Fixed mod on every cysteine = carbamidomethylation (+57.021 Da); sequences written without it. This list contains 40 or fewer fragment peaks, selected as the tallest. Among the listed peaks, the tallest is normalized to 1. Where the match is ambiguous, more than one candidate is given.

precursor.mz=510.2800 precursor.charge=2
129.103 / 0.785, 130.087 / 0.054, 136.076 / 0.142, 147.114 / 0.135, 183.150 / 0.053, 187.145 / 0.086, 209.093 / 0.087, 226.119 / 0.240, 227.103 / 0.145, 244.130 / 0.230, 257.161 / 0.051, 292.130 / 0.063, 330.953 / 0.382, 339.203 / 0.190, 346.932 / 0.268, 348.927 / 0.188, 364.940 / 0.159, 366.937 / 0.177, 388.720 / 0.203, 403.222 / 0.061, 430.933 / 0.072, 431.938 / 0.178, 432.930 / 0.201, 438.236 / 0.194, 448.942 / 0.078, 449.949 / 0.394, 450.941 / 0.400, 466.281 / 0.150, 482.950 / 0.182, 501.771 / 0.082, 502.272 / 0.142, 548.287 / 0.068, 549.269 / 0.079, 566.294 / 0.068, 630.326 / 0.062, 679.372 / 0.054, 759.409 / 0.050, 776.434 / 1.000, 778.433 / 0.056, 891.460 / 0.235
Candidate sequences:
1. KDPLQYQK: fairly confident
Formula: C46H74N12O14
Calculated mass: 1018.5447 Da
Matched intensity: 54%
Bonds covered: 5 of 7
Protein match: RecQ-mediated genome instability protein 1 (RMI1, Q9H9A7)
Residues whose order the peaks leave open: P3-L4, Y6-Q7
Peak assignments: y6 776.43 | y1-H2O 129.10 | b2-H2O 226.12 | y7 891.46 | b2 244.13 | y6²⁺ 388.72 | y3 438.24 | int(PLQ) 339.20 | b2-NH3 227.10 | immonium Y 136.08 | y1 147.11 | precursor-NH3²⁺ 501.77 | y4-NH3 549.27 | y4-H2O 548.29 | y4 566.29 | int(PLQYQ) 630.33 | y1-NH3 130.09 | y2-H2O 257.16 | y6-NH3 759.41

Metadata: The biological material was derived from Homo sapiens. The sample was digested using trypsin. Fragmentation was done with HCD.